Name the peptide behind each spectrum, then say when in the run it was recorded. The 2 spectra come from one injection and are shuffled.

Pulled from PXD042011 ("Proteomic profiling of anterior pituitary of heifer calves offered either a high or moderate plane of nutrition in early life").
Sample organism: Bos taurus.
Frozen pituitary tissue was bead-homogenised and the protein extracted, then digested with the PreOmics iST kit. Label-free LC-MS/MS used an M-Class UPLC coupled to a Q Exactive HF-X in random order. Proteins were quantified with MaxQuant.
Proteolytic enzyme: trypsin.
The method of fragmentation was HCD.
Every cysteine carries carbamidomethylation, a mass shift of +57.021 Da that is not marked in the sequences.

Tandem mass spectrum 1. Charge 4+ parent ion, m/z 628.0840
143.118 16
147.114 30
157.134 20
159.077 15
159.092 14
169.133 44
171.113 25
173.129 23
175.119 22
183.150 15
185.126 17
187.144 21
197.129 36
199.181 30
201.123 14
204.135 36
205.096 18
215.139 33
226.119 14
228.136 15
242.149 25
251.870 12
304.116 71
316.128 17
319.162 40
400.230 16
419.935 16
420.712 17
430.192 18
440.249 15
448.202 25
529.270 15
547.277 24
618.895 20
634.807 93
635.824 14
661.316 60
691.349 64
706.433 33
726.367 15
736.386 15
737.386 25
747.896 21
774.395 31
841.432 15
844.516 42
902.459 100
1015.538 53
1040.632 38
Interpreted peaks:
147.114	y1
204.135	y2
319.162	y3
448.202	y4
547.277	y5
661.316	y6
774.395	y7
902.459	y9
1015.538	y10
726.367	b6
420.712	b7²⁺
634.807	b11²⁺
691.349	b12²⁺
747.896	b13²⁺
430.192	y4-H2O
529.270	y5-H2O
143.118	int IG-CO
171.113	int IG
173.129	int IS-CO
201.123	int IS
228.136	int NI
242.149	int IGA
316.128	int SNN
Proposed sequence: FRGHLDNISNNLLIGAINVEN[+0.9840]GK
Estimated confidence: 99%
Recorded at 71.0 min

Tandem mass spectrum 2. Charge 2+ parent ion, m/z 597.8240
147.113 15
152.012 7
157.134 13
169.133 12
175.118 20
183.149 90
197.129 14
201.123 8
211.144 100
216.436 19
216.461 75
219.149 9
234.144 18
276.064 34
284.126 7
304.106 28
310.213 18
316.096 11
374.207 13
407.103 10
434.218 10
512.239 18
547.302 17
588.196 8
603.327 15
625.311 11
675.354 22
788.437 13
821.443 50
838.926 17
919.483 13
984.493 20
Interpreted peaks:
147.113	y1
234.144	y2
512.239	y4
625.311	y5
821.443	y7
984.493	y8
211.144	b2
374.207	b3
183.149	a2
169.133	int PV-CO
197.129	int PV
310.213	int PVI
Proposed sequence: PLYPVIYDSK
Estimated confidence: 99%
Recorded at 55.4 min